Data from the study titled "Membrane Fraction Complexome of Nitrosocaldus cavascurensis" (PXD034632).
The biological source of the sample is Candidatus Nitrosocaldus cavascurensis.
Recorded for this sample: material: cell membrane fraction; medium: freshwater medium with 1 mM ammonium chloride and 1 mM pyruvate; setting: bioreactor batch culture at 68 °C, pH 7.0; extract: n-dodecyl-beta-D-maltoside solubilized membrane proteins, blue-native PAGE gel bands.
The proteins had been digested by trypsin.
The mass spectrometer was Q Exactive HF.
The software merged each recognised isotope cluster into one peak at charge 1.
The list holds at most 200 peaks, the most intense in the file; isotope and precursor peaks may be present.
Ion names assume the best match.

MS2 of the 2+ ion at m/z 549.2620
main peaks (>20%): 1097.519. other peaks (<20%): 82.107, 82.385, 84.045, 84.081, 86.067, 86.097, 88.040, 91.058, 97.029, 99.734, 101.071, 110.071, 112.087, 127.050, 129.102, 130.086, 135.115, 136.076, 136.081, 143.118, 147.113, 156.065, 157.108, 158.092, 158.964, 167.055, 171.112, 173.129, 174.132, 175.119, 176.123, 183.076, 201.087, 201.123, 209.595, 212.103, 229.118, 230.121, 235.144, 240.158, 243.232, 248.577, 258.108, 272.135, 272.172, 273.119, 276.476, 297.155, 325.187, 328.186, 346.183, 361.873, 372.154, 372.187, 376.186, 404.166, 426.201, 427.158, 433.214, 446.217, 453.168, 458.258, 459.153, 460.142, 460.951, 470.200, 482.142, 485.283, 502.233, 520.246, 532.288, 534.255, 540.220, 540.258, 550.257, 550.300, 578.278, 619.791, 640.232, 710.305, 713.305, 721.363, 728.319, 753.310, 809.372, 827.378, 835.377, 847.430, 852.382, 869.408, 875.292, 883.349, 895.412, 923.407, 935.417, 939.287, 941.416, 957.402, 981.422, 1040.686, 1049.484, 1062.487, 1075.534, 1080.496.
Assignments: 175.119: y1 +R, 346.183: y3 +GN, 433.214: y4 +S, 520.246: y5 +S, 869.408: y8 +VLD(+21.98), 229.118: b2 +VE, 328.186: b3 +V, 578.278: b5 +LD(+21.98), 809.372: b8 +SSG, 923.407: b9 +N, 157.108: y1-H2O, 158.092: y1-NH3, 272.135: y2-NH3, 502.233: y5-H2O, 640.232: y6-NH3, 753.310: y7-NH3, 852.382: y8-NH3, 426.201: y8-H2O^2+, 981.422: y9-NH3, 201.123: a2, 895.412: a9, 540.258: prec-H2O^2+, 1097.519: prec, 84.045: E-H2O immonium, 86.097: L/I immonium, 112.087: R-NH3 immonium, 176.123: y1 M+1, 230.121: b2 M+1
Interpretation: VEVLDSSGNR + a sodium ion in place of a proton (+21.982 Da) (site open) (about even, 40%)
Measured neutral mass: 1096.509 Da